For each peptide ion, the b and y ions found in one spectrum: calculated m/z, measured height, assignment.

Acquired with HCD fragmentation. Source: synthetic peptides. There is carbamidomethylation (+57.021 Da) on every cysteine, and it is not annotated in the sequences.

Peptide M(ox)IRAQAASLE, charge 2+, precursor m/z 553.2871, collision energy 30
148.060 54 y1
261.145 47 y2
308.665 9 b5(2+)
344.184 30 b6(2+)
348.177 8 y3
379.703 20 b7(2+)
417.228 2 b3
419.214 3 y4
423.219 23 b8(2+)
488.265 2 b4
616.324 15 b5
687.361 23 b6
758.398 45 b7
845.430 100 b8
958.532 26 y9

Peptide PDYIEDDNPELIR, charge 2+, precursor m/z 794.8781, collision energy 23
175.119 40 y1
213.087 50 b2
288.203 22 y2
376.150 98 b3
401.287 12 y3
489.234 32 b4
618.277 31 b5
627.382 42 y5
688.838 11 y11(2+)
733.304 13 b6
741.425 36 y6
848.331 13 b7
856.452 33 y7
962.374 11 b8
971.479 43 y8
1100.522 100 y9
1213.606 33 y10
1376.669 22 y11
1491.696 16 y12

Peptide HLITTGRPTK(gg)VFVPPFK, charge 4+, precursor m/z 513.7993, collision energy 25
147.113 5 y1
244.647 12 y4(2+)
251.150 14 b2
294.181 4 y2
364.234 4 b3
367.715 2 y6(2+)
390.230 2 b7(2+)
391.234 8 y3
407.235 6 b10(3+)
440.258 12 b11(3+)
488.287 100 y4
489.280 45 b9(2+)
522.303 21 b13(3+)
554.654 4 b14(3+)
587.005 1 b15(3+)
587.355 21 y5
601.349 2 y15(3+)
610.349 14 b10(2+)
636.028 2 b16(3+)
659.883 22 b11(2+)
733.417 12 b12(2+)
734.424 29 y6
743.930 2 y12(2+)
782.952 6 b13(2+)
794.454 1 y13(2+)
833.492 6 y7
844.978 2 y14(2+)

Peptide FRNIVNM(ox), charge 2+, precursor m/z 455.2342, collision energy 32
166.053 68 y1
266.156 3 b4(2+)
280.096 51 y2
304.177 14 b2
315.690 2 b5(2+)
379.165 4 y3
418.220 45 b3
531.304 100 b4
630.372 90 b5
744.415 50 b6

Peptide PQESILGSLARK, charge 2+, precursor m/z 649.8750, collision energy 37
147.113 9 y1
226.119 100 b2
303.214 3 y2
355.161 46 b3
374.251 5 y3
442.193 22 b4
472.798 2 y9(2+)
487.335 5 y4
555.277 5 b5
574.367 12 y5
576.822 3 b11(2+)
601.349 2 y11(2+)
631.389 80 y6
668.361 3 b6
744.473 83 y7
857.557 26 y8
944.589 59 y9
1073.631 97 y10
1201.690 23 y11

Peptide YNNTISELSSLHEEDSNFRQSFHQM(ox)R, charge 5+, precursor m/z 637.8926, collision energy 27
175.119 1 y1
278.114 39 b2
294.140 3 y4(2+)
392.156 7 b3
450.213 3 y3
485.230 10 y11(3+)
493.204 8 b4
587.272 3 y4
606.288 3 b5
609.601 3 y14(3+)
655.287 21 y15(3+)
692.982 6 y16(3+)
693.320 4 b6
721.992 11 y17(3+)
727.341 10 y11(2+)
751.003 35 y18(3+)
784.855 3 y12(2+)
788.698 45 y19(3+)
789.028 52 b20(3+)
831.712 20 y20(3+)
849.376 7 y13(2+)
860.723 100 y21(3+)
898.417 21 y22(3+)
913.897 8 y14(2+)
932.100 6 y23(3+)
935.447 3 b8
982.427 10 y15(2+)
1038.969 1 y16(2+)
1082.485 1 y17(2+)
1126.001 4 y18(2+)